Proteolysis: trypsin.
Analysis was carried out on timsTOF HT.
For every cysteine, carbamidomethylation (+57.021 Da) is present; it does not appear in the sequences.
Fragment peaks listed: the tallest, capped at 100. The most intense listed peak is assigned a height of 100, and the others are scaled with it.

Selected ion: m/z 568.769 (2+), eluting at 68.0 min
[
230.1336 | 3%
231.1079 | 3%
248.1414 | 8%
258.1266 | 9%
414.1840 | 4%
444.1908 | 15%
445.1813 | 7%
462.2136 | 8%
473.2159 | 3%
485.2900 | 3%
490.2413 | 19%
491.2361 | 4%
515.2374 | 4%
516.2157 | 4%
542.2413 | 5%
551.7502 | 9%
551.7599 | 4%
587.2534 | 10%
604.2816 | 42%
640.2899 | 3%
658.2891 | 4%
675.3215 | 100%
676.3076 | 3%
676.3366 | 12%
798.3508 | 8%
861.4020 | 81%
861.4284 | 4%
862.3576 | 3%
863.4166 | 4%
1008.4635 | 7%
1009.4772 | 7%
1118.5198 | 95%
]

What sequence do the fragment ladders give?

The precursor at m/z 568.769 with charge 2+ has a neutral mass of 1135.523 Da.

With water plus a proton (19.018) as the starting point, the y ladder from the C-terminus reads:
y ion 490.2413: +471.2235 = unidentified residues
y ion 604.2816: +114.0403 = N
y ion 675.3215: +71.0399 = A
y ion 861.4020: +186.0805 = W
y ion 1008.4635: +147.0615 = F
MH+ exceeds the last y ion by 128.07, corresponding to Q

Result: QFWAN<gap 471.2235>, incomplete where a mass is shown.

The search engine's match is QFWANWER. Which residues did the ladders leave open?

- WER: calculated 471.223, observed 471.2235
Calculated mass 1135.520 Da; observed 1135.523 Da.

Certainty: 0.99
Annotated peaks: a2 at 248.1414, b2-H2O at 258.1266, b3 at 462.2136, y3-NH3 at 473.2159, y3 at 490.2413, b4-H2O at 515.2374, y4-NH3 at 587.2534, y4 at 604.2816, y5-NH3 at 658.2891, y5 at 675.3215, y6 at 861.4020, y7 at 1008.4635